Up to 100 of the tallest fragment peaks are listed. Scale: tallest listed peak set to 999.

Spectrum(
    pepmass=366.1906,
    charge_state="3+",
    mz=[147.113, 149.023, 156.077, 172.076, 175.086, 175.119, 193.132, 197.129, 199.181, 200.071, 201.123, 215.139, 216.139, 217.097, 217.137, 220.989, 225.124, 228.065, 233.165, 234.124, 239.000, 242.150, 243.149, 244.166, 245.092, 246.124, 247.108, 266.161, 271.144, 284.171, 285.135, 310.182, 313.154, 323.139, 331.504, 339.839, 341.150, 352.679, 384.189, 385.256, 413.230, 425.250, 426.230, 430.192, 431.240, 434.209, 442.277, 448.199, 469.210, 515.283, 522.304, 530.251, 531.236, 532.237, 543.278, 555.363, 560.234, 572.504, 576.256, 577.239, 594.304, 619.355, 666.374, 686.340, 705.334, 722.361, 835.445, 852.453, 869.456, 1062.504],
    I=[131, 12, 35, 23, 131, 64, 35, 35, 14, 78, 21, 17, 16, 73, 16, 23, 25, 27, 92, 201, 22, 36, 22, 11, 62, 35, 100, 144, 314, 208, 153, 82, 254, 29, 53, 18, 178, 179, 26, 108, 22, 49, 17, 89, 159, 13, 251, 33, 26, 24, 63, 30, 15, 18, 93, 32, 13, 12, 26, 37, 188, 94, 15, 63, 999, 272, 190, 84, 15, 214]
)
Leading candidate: NFIQYFHK 99%
Molecular formula: C54H73N13O12; Bond coverage: 6 of 7; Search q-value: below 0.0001; Protein: Eukaryotic translation initiation factor 3 subunit L (Eif3l, Q8QZY1); Organism: Mus musculus; Neutral mass: 1095.550 Da; Stretches of unproven order: N1-F2
Fragment annotation:
- 705.334: y5-NH3
- 722.361: y5
- 284.171: y2
- 234.124: a2
- 835.445: y6
- 594.304: y4
- 431.240: y3
- 266.161: y2-H2O
- 147.113: y1
- 245.092: b2-NH3
- 448.199: internal-YFH
- 576.256: internal-QYFH
- 413.230: y3-H2O

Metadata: This one is from Mus musculus. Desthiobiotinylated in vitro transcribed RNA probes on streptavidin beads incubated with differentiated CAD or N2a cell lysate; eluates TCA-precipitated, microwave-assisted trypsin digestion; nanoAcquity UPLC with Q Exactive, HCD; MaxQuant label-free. Sample conditions: material: RNA pull-down eluate from differentiated neuronal cell lysate; extract: desthiobiotinylated RNA affinity purification. Protease: trypsin. The experiment used Q Exactive HF as its mass spectrometer. Where isotope peaks gave a fragment's charge, it was converted to its singly charged m/z.